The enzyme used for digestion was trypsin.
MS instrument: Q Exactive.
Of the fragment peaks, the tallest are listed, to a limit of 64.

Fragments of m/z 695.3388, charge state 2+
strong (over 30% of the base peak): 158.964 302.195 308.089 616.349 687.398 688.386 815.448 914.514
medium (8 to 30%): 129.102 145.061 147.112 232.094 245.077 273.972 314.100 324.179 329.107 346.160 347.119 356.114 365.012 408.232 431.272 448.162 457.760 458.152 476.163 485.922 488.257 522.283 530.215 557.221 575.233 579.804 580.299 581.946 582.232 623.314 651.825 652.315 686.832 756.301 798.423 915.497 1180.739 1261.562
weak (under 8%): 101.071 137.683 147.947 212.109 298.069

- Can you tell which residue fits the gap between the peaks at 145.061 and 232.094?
  That is a gap of 87.033, so it matches serine (S) (residue mass 87.032).

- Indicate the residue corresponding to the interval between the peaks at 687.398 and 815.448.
  The residue matching the gap of 128.050 is glutamine (Q), residue mass 128.059.

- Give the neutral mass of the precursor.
  Taking the proton mass 1.00728 off the m/z and then multiplying by 2 gives 1388.663 Da.

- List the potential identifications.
  SGSDEVQAGQQRK - 99%

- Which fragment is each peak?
  815.448: y7, 687.398: y6, 616.349: y5, 914.514: y8, 476.163: b5, 798.423: y7-NH3, 347.119: b4, 458.152: b5-H2O, 686.832: p-NH3^2+, 145.061: b2, 431.272: y3, 522.283: y9^2+, 623.314: y11^2+, 575.233: b6, 651.825: y12^2+, 129.102: y1-H2O, 408.232: y7^2+, 557.221: b6-H2O, 245.077: DE internal, 457.760: y8^2+, 329.107: b4-H2O, 579.804: y10^2+, 147.112: y1, 232.094: b3, 101.071: immonium Q

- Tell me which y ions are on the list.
  y1, y3, y5, y6, y7, y8, y9, y10, y11 and y12.

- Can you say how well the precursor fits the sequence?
  Calculated m/z: 695.3395; error: -1.0 ppm.

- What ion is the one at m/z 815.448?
  The signal at m/z 815.448 corresponds to y7, namely the last 7 residues (QAGQQRK), charge 1+.